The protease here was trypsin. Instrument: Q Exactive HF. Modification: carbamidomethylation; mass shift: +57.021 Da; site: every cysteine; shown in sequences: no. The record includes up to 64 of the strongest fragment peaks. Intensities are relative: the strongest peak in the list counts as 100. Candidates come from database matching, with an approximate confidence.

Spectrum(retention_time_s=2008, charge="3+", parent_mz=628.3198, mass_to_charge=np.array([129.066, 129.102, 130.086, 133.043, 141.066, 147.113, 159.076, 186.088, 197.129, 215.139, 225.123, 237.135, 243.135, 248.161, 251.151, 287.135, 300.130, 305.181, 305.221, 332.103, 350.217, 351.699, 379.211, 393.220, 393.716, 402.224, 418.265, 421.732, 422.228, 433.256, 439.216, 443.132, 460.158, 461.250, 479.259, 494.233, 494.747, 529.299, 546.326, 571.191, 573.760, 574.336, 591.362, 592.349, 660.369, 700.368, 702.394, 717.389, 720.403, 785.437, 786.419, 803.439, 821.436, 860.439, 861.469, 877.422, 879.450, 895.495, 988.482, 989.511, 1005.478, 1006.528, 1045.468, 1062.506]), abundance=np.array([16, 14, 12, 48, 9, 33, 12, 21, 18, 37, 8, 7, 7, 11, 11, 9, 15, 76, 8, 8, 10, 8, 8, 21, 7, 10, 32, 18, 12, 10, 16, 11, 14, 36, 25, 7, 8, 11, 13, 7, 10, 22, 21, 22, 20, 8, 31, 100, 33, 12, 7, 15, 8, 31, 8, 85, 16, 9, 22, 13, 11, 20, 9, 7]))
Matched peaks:
- 147.11: y1+
- 248.16: y2+
- 305.18: y3+
- 418.27: y4+
- 546.33: y5+
- 660.37: y6+
- 717.39: y7+
- 877.42: y8+
- 439.22: y8++
- 1005.48: y9+
- 1062.51: y10+
- 243.14: b2+
- 479.26: b4+
- 592.35: b5+
- 720.40: b6+
- 1006.53: b9+
- 129.10: y1-H2O+
- 130.09: y1-NH3+
- 529.30: y5-NH3+
- 700.37: y7-NH3+
- 494.23: y9-H2O++
- 1045.47: y10-NH3+
- 573.76: y11-NH3++
- 225.12: b2-H2O+
- 461.25: b4-H2O+
- 574.34: b5-H2O+
- 702.39: b6-H2O+
- 351.70: b6-H2O++
- 803.44: b7-H2O+
- 402.22: b7-H2O++
- 989.51: b9-NH3+
- 215.14: a2+
- 141.07: internal TG-H2O
- 159.08: internal TG
- 186.09: internal GQ
- 237.14: internal VH
- 251.15: internal HL
- 287.14: internal QTG
- 300.13: internal GNQ
- 332.10: internal CGN
- 350.22: internal IVH
- 379.21: internal HLQ
- 460.16: internal QCGN
- 133.04: imm. C(cam)
Peptide: EIVHLQTGQCGNQIGTK (very high, 99%)
Calculated mass: 1881.9367 Da
Mass error: +0.5 ppm
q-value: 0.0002
Observed mass: 1881.938 Da